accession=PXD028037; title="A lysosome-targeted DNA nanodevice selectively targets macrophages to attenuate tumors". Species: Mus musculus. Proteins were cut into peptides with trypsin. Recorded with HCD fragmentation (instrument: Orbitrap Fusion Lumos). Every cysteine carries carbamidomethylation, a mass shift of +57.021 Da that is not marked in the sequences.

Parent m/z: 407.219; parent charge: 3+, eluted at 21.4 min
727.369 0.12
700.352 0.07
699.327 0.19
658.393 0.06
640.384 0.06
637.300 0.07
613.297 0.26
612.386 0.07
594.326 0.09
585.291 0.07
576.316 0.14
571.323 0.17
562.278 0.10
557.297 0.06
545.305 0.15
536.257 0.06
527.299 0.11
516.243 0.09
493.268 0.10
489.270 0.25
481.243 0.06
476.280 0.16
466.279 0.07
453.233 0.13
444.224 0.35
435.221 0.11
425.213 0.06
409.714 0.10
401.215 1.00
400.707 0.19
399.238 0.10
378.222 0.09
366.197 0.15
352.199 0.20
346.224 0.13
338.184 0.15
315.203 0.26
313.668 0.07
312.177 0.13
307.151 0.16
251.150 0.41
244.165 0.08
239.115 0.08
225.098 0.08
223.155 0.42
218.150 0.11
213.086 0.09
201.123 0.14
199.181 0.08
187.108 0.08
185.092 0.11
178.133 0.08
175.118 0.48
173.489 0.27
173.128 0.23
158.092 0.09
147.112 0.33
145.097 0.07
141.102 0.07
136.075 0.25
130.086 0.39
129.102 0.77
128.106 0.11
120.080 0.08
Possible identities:
1) HLLETHSSPAK (near certain, 99%)
Molecular formula: C53H86N16O17; Backbone bonds with an ion: 8 of 10; From protein: Aftiphilin (Aftph, Q80WT5); Position in protein: 673-683; Organism: Mus musculus; Precursor neutral mass: 1218.635 Da; Order not fixed by the main ion series: H1-L2, L3-E4
Annotated peaks:
  129.102 y(1)-18
  130.086 y(1)-17
  147.112 y(1)
  185.092 SP internal
  201.123 y(2)-17
  218.150 y(2)
  223.155 a(2)
  225.098 HS internal
  239.115 TH internal
  251.150 b(2)
  313.668 y(6)(2+)
  315.203 y(3)
  346.224 b(3)-18
  366.197 b(6)(2+)
  400.707 b(7)-18(2+)
  401.215 p-18(3+)
  409.714 b(7)(2+)
  444.224 b(8)-18(2+)
  453.233 b(8)(2+)
  481.243 LETH internal
  489.270 y(5)
  493.268 b(4)
  576.316 b(5)-18
  594.326 b(5)
  727.369 y(7)